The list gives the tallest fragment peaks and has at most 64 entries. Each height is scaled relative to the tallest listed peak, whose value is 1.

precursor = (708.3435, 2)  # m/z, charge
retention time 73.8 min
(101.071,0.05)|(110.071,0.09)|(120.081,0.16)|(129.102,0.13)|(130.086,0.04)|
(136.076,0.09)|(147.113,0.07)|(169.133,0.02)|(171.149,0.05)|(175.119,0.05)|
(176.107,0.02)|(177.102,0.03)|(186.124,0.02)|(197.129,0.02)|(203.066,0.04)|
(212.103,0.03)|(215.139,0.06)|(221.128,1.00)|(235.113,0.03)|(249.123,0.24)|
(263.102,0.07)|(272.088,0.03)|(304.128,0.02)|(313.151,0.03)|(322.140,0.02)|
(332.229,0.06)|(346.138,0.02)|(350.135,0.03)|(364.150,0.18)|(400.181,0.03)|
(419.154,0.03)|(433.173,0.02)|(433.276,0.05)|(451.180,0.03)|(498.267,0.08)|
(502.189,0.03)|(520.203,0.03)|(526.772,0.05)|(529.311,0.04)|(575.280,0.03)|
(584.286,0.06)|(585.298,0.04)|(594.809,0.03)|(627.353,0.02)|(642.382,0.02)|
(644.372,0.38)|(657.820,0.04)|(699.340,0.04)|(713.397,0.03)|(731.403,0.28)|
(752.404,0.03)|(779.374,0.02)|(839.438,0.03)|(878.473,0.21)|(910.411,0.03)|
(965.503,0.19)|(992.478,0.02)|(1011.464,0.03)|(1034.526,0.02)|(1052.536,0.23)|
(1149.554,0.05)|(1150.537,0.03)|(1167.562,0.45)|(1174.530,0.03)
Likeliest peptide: TFDSSFSPNTGKK
Match confidence: 0.99
Formula: C62H94N16O22
Calculated mass: 1414.6729 Da
Matched intensity: 83%
Bond coverage: 10 of 12
From protein: Non-selective voltage-gated ion channel VDAC1 (Vdac1, Q60932)
Residues: 111-123
Order not shown by the fragments: P8-N9, G11-K12
Ion assignments: 120.081 is immonium F | 129.102 is y1-H2O | 130.086 is y1-NH3 | 147.113 is y1 | 186.124 is int(GK) | 203.066 is int(DS) | 212.103 is int(PN) | 221.128 is a2 | 249.123 is b2 | 263.102 is int(FD) | 304.128 is int(SSF-H2O) | 313.151 is int(PNT) | 322.140 is int(SSF) | 332.229 is y3 | 346.138 is b3-H2O | 350.135 is int(FDS) | 364.150 is b3 | 400.181 is int(SPNT) | 433.173 is b4-H2O | 433.276 is y4 | 451.180 is b4 | 498.267 is int(PNTGK) | 520.203 is b5-H2O | 526.772 is y10²⁺ | 529.311 is y5-H2O | 575.280 is y11-H2O²⁺ | 584.286 is y11²⁺ | 644.372 is y6 | 657.820 is y12²⁺ | 699.340 is parent-H2O²⁺ | 713.397 is y7-H2O | 731.403 is y7 | 878.473 is y8 | 965.503 is y9 | 1034.526 is y10-H2O | 1052.536 is y10 | 1149.554 is y11-H2O | 1150.537 is y11-NH3 | 1167.562 is y11

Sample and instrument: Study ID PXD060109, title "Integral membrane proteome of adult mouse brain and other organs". Source organism: Mus musculus. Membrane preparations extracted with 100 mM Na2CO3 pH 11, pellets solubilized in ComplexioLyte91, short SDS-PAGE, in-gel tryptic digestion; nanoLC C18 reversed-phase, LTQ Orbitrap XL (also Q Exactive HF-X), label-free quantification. Recorded for this sample: genotype: wild type; material: lung; extract: integral membrane fraction (carbonate-extracted); time: adult. The peptides come from proteins digested with trypsin.